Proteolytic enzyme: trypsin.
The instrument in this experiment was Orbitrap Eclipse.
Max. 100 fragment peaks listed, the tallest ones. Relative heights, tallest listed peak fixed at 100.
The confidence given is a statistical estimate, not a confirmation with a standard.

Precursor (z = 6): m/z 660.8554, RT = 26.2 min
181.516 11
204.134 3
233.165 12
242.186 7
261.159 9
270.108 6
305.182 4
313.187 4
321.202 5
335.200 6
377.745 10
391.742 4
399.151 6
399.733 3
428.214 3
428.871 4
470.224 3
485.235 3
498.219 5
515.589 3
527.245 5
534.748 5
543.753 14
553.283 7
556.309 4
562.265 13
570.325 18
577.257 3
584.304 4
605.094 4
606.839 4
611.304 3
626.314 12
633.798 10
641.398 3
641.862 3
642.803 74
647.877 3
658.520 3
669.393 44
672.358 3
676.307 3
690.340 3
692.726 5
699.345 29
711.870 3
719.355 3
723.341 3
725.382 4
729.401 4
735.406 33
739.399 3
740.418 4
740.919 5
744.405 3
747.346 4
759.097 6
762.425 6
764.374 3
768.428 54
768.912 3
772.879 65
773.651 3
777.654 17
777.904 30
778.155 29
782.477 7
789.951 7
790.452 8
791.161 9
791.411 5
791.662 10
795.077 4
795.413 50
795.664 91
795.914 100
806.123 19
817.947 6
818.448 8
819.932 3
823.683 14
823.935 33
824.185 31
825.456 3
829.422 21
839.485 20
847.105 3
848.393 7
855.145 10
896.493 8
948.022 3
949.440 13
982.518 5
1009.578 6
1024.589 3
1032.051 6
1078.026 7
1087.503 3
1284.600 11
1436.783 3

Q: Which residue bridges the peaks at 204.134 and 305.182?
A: The interval measures 101.048 and matches threonine (T), residue mass 101.048.

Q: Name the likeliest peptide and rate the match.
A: IKGVGDVLAGRVEQGVVKPGDEVIFLPTHTTANPC[+57.0215]TGK
Confidence: 0.99

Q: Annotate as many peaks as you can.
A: {"204.134": "y(2) +GK", "305.182": "y(3) +T", "562.265": "y(5) +PC[+57.0215]", "676.307": "y(6) +N", "747.346": "y(7) +A", "848.393": "y(8) +T", "949.440": "y(9) +T", "543.753": "y(10)²⁺ +H", "1284.600": "y(12) +PT", "642.803": "y(12)²⁺", "428.871": "y(12)³⁺", "699.345": "y(13)²⁺ +L", "772.879": "y(14)²⁺ +F", "515.589": "y(14)³⁺", "829.422": "y(15)²⁺ +I", "553.283": "y(15)³⁺", "1078.026": "y(20)²⁺", "242.186": "b(2) +IK", "570.325": "b(6)", "669.393": "b(7) +V", "335.200": "b(7)²⁺", "782.477": "b(8) +L", "391.742": "b(8)²⁺", "647.877": "b(13)²⁺", "740.418": "b(15)²⁺ +QG", "789.951": "b(16)²⁺ +V", "839.485": "b(17)²⁺ +V", "735.406": "b(22)³⁺", "768.428": "b(23)³⁺ +V", "806.123": "b(24)³⁺ +I", "855.145": "b(25)³⁺ +F", "534.748": "y(10)-H2O²⁺", "633.798": "y(12)-H2O²⁺", "690.340": "y(13)-H2O²⁺", "764.374": "y(14)-NH3²⁺", "641.398": "a(7)", "233.165": "int. IF-CO", "261.159": "int. IF", "270.108": "int. PGD", "399.151": "int. PGDE", "498.219": "int. PGDEV", "611.304": "int. PGDEVI", "740.919": "b(15)²⁺ iso1", "790.452": "b(16)²⁺ iso1"}